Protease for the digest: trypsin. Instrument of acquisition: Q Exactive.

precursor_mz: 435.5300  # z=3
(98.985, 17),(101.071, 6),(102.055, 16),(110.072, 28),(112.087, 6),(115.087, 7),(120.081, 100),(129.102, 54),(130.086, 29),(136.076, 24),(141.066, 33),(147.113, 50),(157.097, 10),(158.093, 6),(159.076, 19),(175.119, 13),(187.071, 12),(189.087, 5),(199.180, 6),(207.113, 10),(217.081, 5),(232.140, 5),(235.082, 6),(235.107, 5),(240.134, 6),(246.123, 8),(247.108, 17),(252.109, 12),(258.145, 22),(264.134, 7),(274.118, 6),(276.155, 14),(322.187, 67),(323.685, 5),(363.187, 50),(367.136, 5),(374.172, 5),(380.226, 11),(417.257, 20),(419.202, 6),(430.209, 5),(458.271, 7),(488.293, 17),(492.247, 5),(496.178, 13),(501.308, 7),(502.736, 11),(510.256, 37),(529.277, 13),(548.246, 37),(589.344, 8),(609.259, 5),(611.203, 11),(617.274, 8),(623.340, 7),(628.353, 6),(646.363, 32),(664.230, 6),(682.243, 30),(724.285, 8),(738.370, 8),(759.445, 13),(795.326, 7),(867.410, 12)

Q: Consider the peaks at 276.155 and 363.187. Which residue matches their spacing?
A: The residue matching the gap of 87.032 is serine (S), residue mass 87.032.

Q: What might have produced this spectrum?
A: ADNHEDLFSEK - 99%

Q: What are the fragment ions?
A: {"147.113": "y1", "276.155": "y2", "363.187": "y3", "510.256": "y4", "623.340": "y5", "738.370": "y6", "867.410": "y7", "502.736": "y8^2", "617.274": "y10^2", "187.071": "b2", "682.243": "b6", "795.326": "b7", "129.102": "y1-H2O", "130.086": "y1-NH3", "258.145": "y2-H2O", "492.247": "y4-H2O", "664.230": "b6-H2O", "159.076": "a2", "189.087": "int(SE-CO)", "207.113": "int(FS-CO)", "217.081": "int(SE)", "235.107": "int(FS)", "252.109": "int(NH)", "367.136": "int(DNH)", "496.178": "int(DNHE)", "102.055": "immonium E", "110.072": "immonium H", "120.081": "immonium F"}
Likely interfering peptide: QYVGVLGTAGKGR, charge 3, m/z 435.91; its peaks: y1 175.119, y2 232.140, y4 417.257, y5 488.293, y6 589.344, y7 646.363, y8 759.445